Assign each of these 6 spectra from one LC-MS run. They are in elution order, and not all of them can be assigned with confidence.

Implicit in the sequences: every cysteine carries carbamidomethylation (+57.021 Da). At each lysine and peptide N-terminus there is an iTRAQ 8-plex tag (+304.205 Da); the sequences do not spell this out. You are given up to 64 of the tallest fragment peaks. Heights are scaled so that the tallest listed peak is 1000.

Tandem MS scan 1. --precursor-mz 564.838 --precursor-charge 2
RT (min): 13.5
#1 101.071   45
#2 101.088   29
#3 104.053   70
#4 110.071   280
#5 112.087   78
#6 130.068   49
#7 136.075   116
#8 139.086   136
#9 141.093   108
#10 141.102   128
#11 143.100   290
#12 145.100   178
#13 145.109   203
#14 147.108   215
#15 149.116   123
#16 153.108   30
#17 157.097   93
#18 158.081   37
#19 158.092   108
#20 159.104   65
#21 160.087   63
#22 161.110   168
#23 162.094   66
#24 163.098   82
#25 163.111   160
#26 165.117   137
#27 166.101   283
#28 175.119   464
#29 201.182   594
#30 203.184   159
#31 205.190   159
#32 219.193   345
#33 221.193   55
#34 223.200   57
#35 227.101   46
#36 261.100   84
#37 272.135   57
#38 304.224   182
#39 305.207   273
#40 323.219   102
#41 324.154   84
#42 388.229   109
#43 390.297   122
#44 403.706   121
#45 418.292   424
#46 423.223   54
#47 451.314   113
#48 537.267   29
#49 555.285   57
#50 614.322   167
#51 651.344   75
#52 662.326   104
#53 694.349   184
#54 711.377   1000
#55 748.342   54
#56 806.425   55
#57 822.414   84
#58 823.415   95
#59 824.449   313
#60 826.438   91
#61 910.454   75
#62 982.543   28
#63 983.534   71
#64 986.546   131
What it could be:
- LPPEVNR	60%
Interpreted peaks:
#1 101.071   45 (?)
#2 101.088   29 (?)
#3 104.053   70 (?)
#4 110.071   280 (?)
#5 112.087   78 (immonium R-NH3)
#6 130.068   49 (?)
#7 136.075   116 (?)
#8 139.086   136 (?)
#9 141.093   108 (?)
#10 141.102   128 (?)
#11 143.100   290 (?)
#12 145.100   178 (?)
#13 145.109   203 (?)
#14 147.108   215 (?)
#15 149.116   123 (?)
#16 153.108   30 (?)
#17 157.097   93 (?)
#18 158.081   37 (?)
#19 158.092   108 (y1-NH3)
#20 159.104   65 (?)
#21 160.087   63 (?)
#22 161.110   168 (?)
#23 162.094   66 (?)
#24 163.098   82 (?)
#25 163.111   160 (?)
#26 165.117   137 (?)
#27 166.101   283 (?)
#28 175.119   464 (y1)
#29 201.182   594 (?)
#30 203.184   159 (?)
#31 205.190   159 (?)
#32 219.193   345 (?)
#33 221.193   55 (?)
#34 223.200   57 (?)
#35 227.101   46 (?)
#36 261.100   84 (?)
#37 272.135   57 (y2-NH3)
#38 304.224   182 (?)
#39 305.207   273 (?)
#40 323.219   102 (?)
#41 324.154   84 (int PPE)
#42 388.229   109 (y3)
#43 390.297   122 (a1)
#44 403.706   121 (?)
#45 418.292   424 (b1)
#46 423.223   54 (int PPEV)
#47 451.314   113 (?)
#48 537.267   29 (int PPEVN)
#49 555.285   57 (?)
#50 614.322   167 (y5)
#51 651.344   75 (?)
#52 662.326   104 (?)
#53 694.349   184 (y6-NH3)
#54 711.377   1000 (y6)
#55 748.342   54 (?)
#56 806.425   55 (?)
#57 822.414   84 (?)
#58 823.415   95 (?)
#59 824.449   313 (?)
#60 826.438   91 (?)
#61 910.454   75 (?)
#62 982.543   28 (?)
#63 983.534   71 (?)
#64 986.546   131 (?)

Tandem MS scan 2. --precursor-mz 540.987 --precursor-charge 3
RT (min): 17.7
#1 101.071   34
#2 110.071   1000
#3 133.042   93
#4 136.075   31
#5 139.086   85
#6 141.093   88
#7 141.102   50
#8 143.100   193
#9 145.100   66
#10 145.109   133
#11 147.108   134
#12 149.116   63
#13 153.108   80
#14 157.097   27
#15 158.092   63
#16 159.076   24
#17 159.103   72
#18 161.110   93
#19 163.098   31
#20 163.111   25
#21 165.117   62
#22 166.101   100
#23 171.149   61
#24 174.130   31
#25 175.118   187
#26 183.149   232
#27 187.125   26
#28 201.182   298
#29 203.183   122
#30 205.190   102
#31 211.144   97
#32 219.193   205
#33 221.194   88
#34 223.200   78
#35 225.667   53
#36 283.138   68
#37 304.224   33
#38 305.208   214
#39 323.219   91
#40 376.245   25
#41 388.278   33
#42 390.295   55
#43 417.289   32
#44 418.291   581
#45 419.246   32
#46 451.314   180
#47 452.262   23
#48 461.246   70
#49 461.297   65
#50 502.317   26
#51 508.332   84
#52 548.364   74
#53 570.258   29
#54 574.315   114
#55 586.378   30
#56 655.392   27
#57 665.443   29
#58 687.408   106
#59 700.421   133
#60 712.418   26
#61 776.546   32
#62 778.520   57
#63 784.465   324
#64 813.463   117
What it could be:
- LPANHPLLTGQR	80%
Interpreted peaks:
#1 101.071   34 (immonium Q)
#2 110.071   1000 (immonium H)
#3 133.042   93 (?)
#4 136.075   31 (?)
#5 139.086   85 (?)
#6 141.093   88 (?)
#7 141.102   50 (?)
#8 143.100   193 (?)
#9 145.100   66 (?)
#10 145.109   133 (?)
#11 147.108   134 (?)
#12 149.116   63 (?)
#13 153.108   80 (?)
#14 157.097   27 (?)
#15 158.092   63 (y1-NH3)
#16 159.076   24 (?)
#17 159.103   72 (?)
#18 161.110   93 (?)
#19 163.098   31 (?)
#20 163.111   25 (?)
#21 165.117   62 (?)
#22 166.101   100 (?)
#23 171.149   61 (?)
#24 174.130   31 (?)
#25 175.118   187 (y1)
#26 183.149   232 (?)
#27 187.125   26 (?)
#28 201.182   298 (?)
#29 203.183   122 (?)
#30 205.190   102 (?)
#31 211.144   97 (?)
#32 219.193   205 (?)
#33 221.194   88 (?)
#34 223.200   78 (?)
#35 225.667   53 (?)
#36 283.138   68 (int PAN)
#37 304.224   33 (?)
#38 305.208   214 (tag ion)
#39 323.219   91 (?)
#40 376.245   25 (?)
#41 388.278   33 (?)
#42 390.295   55 (a1)
#43 417.289   32 (?)
#44 418.291   581 (b1)
#45 419.246   32 (b5^2+)
#46 451.314   180 (?)
#47 452.262   23 (y8-H2O^2+)
#48 461.246   70 (y4)
#49 461.297   65 (?)
#50 502.317   26 (?)
#51 508.332   84 (?)
#52 548.364   74 (?)
#53 570.258   29 (?)
#54 574.315   114 (?)
#55 586.378   30 (b3)
#56 655.392   27 (?)
#57 665.443   29 (?)
#58 687.408   106 (y6)
#59 700.421   133 (b4)
#60 712.418   26 (?)
#61 776.546   32 (?)
#62 778.520   57 (?)
#63 784.465   324 (y7)
#64 813.463   117 (?)

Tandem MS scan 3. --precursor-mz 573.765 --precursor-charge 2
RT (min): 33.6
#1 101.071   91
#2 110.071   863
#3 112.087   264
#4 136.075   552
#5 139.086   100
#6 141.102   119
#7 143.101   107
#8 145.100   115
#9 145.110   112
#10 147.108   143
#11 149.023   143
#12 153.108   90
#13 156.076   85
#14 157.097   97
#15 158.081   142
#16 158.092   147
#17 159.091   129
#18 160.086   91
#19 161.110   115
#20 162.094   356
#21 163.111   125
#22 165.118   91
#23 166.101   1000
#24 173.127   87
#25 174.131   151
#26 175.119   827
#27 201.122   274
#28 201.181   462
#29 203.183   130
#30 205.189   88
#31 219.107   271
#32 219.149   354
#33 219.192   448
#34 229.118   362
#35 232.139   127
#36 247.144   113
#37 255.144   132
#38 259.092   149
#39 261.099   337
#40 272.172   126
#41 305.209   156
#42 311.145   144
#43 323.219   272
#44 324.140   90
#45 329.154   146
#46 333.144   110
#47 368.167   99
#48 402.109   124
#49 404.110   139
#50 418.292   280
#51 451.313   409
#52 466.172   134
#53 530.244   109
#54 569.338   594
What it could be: unknown

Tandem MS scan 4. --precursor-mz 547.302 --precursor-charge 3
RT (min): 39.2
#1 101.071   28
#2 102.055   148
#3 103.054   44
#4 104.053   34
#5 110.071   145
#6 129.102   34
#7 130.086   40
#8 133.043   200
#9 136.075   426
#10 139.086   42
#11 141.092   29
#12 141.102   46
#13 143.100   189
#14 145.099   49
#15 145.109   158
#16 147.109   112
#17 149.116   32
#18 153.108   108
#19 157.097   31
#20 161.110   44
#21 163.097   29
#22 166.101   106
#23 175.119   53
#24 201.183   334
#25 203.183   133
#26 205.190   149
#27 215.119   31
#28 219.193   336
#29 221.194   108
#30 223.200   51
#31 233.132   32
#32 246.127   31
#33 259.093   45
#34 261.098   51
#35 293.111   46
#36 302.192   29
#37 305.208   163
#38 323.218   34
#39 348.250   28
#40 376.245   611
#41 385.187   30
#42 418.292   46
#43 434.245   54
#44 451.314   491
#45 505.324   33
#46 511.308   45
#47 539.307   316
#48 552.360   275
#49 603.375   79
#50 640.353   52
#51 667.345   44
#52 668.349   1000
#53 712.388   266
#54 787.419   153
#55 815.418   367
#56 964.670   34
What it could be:
- AYEFLCTK	95%
Calculated monoisotopic mass: 1638.8901 Da; Matched intensity: 60%
Interpreted peaks:
#1 101.071   28 (?)
#2 102.055   148 (immonium E)
#3 103.054   44 (?)
#4 104.053   34 (?)
#5 110.071   145 (?)
#6 129.102   34 (?)
#7 130.086   40 (?)
#8 133.043   200 (immonium C(cam))
#9 136.075   426 (immonium Y)
#10 139.086   42 (?)
#11 141.092   29 (?)
#12 141.102   46 (?)
#13 143.100   189 (?)
#14 145.099   49 (?)
#15 145.109   158 (?)
#16 147.109   112 (?)
#17 149.116   32 (?)
#18 153.108   108 (?)
#19 157.097   31 (?)
#20 161.110   44 (?)
#21 163.097   29 (?)
#22 166.101   106 (?)
#23 175.119   53 (?)
#24 201.183   334 (?)
#25 203.183   133 (?)
#26 205.190   149 (?)
#27 215.119   31 (?)
#28 219.193   336 (?)
#29 221.194   108 (?)
#30 223.200   51 (?)
#31 233.132   32 (?)
#32 246.127   31 (?)
#33 259.093   45 (?)
#34 261.098   51 (?)
#35 293.111   46 (int YE)
#36 302.192   29 (?)
#37 305.208   163 (tag ion)
#38 323.218   34 (?)
#39 348.250   28 (a1)
#40 376.245   611 (b1)
#41 385.187   30 (?)
#42 418.292   46 (?)
#43 434.245   54 (?)
#44 451.314   491 (y1)
#45 505.324   33 (?)
#46 511.308   45 (a2)
#47 539.307   316 (b2)
#48 552.360   275 (y2)
#49 603.375   79 (?)
#50 640.353   52 (a3)
#51 667.345   44 (?)
#52 668.349   1000 (b3)
#53 712.388   266 (y3)
#54 787.419   153 (a4)
#55 815.418   367 (b4)
#56 964.670   34 (?)

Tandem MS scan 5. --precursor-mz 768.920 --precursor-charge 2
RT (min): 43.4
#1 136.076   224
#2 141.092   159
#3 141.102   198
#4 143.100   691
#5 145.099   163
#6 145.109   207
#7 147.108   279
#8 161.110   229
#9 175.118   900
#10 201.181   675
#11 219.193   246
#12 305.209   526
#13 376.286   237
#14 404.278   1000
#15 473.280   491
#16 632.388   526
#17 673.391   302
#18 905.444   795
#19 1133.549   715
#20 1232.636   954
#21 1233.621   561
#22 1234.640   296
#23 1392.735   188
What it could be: no reliable match

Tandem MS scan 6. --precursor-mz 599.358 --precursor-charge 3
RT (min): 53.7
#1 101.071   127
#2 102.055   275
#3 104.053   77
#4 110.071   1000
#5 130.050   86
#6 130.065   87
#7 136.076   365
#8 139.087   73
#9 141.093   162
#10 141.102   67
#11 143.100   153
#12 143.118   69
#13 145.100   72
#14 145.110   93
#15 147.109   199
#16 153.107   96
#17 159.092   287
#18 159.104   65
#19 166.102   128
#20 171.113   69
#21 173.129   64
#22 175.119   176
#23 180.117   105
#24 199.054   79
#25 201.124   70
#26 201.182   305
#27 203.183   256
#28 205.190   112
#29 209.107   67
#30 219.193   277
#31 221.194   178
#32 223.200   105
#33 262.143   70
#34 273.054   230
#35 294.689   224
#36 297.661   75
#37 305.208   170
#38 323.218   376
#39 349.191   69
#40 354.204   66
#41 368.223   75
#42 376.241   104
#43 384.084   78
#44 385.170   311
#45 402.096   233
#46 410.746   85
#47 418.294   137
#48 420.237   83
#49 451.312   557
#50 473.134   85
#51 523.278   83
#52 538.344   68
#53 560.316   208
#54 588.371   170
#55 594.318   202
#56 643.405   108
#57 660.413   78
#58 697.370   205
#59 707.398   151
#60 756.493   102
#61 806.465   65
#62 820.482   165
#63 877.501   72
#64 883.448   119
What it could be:
- M(ox)GVVIVGPSGAGK	45%
Interpreted peaks:
#1 101.071   127 (?)
#2 102.055   275 (?)
#3 104.053   77 (immonium M)
#4 110.071   1000 (?)
#5 130.050   86 (?)
#6 130.065   87 (?)
#7 136.076   365 (?)
#8 139.087   73 (?)
#9 141.093   162 (?)
#10 141.102   67 (?)
#11 143.100   153 (?)
#12 143.118   69 (?)
#13 145.100   72 (?)
#14 145.110   93 (?)
#15 147.109   199 (?)
#16 153.107   96 (?)
#17 159.092   287 (?)
#18 159.104   65 (?)
#19 166.102   128 (?)
#20 171.113   69 (?)
#21 173.129   64 (?)
#22 175.119   176 (?)
#23 180.117   105 (?)
#24 199.054   79 (?)
#25 201.124   70 (?)
#26 201.182   305 (?)
#27 203.183   256 (?)
#28 205.190   112 (?)
#29 209.107   67 (?)
#30 219.193   277 (?)
#31 221.194   178 (?)
#32 223.200   105 (?)
#33 262.143   70 (?)
#34 273.054   230 (?)
#35 294.689   224 (?)
#36 297.661   75 (?)
#37 305.208   170 (tag ion)
#38 323.218   376 (?)
#39 349.191   69 (?)
#40 354.204   66 (?)
#41 368.223   75 (?)
#42 376.241   104 (?)
#43 384.084   78 (?)
#44 385.170   311 (?)
#45 402.096   233 (?)
#46 410.746   85 (y6^2+)
#47 418.294   137 (?)
#48 420.237   83 (?)
#49 451.312   557 (y1)
#50 473.134   85 (?)
#51 523.278   83 (?)
#52 538.344   68 (?)
#53 560.316   208 (?)
#54 588.371   170 (?)
#55 594.318   202 (?)
#56 643.405   108 (b4-CH4SO)
#57 660.413   78 (?)
#58 697.370   205 (?)
#59 707.398   151 (b4)
#60 756.493   102 (?)
#61 806.465   65 (?)
#62 820.482   165 (b5)
#63 877.501   72 (y7)
#64 883.448   119 (?)

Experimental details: Proteins were cut into peptides with trypsin. Data acquired on Q Exactive.